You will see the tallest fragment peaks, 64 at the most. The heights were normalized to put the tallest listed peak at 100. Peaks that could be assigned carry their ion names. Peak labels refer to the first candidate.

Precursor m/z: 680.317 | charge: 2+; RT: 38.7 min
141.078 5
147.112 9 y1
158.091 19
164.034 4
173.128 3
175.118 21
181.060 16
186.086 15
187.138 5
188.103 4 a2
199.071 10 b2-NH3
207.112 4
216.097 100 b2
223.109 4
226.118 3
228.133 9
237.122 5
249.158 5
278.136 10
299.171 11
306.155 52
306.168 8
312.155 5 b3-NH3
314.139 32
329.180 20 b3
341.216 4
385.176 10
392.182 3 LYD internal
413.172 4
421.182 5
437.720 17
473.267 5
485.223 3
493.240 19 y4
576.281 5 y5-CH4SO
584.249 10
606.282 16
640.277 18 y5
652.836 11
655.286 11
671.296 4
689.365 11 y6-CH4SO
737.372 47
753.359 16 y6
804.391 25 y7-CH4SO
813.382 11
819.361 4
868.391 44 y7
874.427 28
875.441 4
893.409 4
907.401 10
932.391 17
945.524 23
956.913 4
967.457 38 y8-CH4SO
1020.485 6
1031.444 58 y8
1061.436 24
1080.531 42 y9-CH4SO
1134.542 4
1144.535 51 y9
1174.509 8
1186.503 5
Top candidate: SQLYDIM[Oxidation]SQMK 0.98
Calculated mass: 1358.6210 Da; Explained intensity: 48%; Bond coverage: 7 of 10; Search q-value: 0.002; Order not fixed by the main ion series: S1-Q2, S8-M10

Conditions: The sample under study is from Arabidopsis thaliana. The protease used was trypsin.